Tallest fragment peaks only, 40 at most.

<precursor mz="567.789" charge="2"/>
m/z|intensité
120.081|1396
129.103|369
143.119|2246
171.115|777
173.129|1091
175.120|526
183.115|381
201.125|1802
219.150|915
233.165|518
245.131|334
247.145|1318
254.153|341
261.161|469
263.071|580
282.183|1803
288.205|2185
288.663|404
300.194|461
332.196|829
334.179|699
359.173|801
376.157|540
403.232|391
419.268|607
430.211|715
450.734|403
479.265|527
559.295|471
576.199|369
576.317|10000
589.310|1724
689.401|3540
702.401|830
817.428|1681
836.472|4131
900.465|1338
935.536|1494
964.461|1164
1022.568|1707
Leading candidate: GIM[Oxidation]DIWDLR, probability 99%
Mods: oxidation on M3
Elemental formula: C50H79N13O15S
Backbone bonds with an ion: 7 of 8
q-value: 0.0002
Observed mass: 1133.563 Da
Fragment annotation: 143.12 -> a(2), 288.21 -> y(2), 589.31 -> y(4), 817.43 -> y(6), 900.47 -> y(7)-64, 964.46 -> y(7), 702.40 -> y(5), 171.12 -> b(2), 376.16 -> IM[Oxidation]D internal, 175.12 -> y(1), 403.23 -> y(3), 254.15 -> b(3)-64
Probably mixed in: LSVFLPFNAK/2 at m/z 568.33, with 201.13 -> b(2), 300.19 -> b(3), 332.20 -> y(3), 479.27 -> y(4), 576.32 -> y(5), 689.40 -> y(6), 836.47 -> y(7), 935.54 -> y(8), 1022.57 -> y(9)

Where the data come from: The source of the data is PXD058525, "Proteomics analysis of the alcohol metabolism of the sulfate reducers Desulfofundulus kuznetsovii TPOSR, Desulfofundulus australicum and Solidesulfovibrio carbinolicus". Experimental condition: material: cells; genotype: wild type; treatment: electron donor: methanol; dose: 20 mM; medium: sulfate basal medium with cobalt and vitamin B12; time: mid-exponential phase. Protease for the digest: trypsin. The peptide ions were fragmented by HCD; the mass spectrometer was Orbitrap Exploris 480.